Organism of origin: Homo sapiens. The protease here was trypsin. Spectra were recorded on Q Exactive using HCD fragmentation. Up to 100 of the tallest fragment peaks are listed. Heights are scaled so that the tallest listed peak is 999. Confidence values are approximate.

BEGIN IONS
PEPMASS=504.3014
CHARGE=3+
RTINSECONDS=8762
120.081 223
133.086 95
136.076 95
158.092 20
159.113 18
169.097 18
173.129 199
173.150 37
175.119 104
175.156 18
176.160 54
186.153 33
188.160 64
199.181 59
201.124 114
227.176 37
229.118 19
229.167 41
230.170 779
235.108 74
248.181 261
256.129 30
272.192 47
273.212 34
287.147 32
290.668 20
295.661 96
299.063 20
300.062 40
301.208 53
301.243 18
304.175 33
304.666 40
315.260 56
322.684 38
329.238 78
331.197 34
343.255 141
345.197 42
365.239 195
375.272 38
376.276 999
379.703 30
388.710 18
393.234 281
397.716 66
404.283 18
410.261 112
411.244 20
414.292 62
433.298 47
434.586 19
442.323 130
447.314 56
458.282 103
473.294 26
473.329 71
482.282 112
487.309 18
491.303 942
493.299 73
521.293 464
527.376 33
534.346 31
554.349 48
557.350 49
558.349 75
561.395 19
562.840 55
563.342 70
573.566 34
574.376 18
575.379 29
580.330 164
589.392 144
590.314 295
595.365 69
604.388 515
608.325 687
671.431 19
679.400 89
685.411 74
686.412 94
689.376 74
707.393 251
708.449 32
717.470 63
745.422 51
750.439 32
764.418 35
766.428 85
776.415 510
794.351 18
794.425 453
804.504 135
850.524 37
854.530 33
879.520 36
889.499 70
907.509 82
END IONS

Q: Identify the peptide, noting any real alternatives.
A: [+229.1629]-YQSVSLLDK[+229.1629]
Confidence in the match: 99%
Lower-ranked matches: none

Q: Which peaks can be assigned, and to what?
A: 136.08 is Y immonium, 173.13 is int(SL-CO), 199.18 is int(LL-CO), 201.12 is int(SL), 227.18 is int(LL), 229.12 is int(LD), 230.17 is intact tag, 365.24 is a1, 376.28 is y1, 393.23 is b1, 473.29 is y2-H2O, 491.30 is y2, 493.30 is a2, 521.29 is b2, 580.33 is a3, 590.31 is b3-H2O, 604.39 is y3, 608.33 is b3, 679.40 is a4, 689.38 is b4-H2O, 707.39 is b4, 717.47 is y4, 766.43 is a5, 776.42 is b5-H2O, 794.43 is b5, 804.50 is y5, 879.52 is a6, 889.50 is b6-H2O, 907.51 is b6

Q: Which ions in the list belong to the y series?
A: y1, y2, y3, y4 and y5.